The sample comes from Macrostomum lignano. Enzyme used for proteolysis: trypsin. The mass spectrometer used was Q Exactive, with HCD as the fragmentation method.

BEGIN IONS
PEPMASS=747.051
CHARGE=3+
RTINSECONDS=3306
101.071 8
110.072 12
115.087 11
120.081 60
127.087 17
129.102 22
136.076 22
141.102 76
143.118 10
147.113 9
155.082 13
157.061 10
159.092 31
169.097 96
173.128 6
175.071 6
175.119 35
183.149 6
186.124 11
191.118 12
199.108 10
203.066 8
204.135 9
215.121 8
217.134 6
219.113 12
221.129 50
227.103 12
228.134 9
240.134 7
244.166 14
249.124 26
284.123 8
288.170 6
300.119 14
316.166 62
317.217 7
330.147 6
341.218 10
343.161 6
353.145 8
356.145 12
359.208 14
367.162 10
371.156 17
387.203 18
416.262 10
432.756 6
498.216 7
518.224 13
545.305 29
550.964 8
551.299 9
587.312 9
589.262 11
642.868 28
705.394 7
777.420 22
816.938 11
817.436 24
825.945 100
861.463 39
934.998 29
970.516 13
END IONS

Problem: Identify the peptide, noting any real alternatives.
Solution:
1. SDPAFAPPGDLLERLDELQR | firm

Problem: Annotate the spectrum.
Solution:
101.071 imm Q
120.081 imm F
175.071 a2
175.119 y1
203.066 b2
284.123 DPA internal
300.119 b3
316.166 PAF internal
343.161 a4
353.145 b4-18
367.162 PPGD internal
371.156 b4
387.203 PAFA internal
416.262 y3
518.224 b5
545.305 y4
589.262 b6
642.868 y10^2
777.420 y13^2
816.938 y14-18^2
817.436 y14-17^2
825.945 y14^2
861.463 y15^2
934.998 y16^2
970.516 y17^2

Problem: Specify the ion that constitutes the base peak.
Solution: The peak at m/z 825.945 belongs to y14^2, i.e. the last 14 residues (PPGDLLERLDELQR), charge 2+.

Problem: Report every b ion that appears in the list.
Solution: b2, b3, b4, b5 and b6.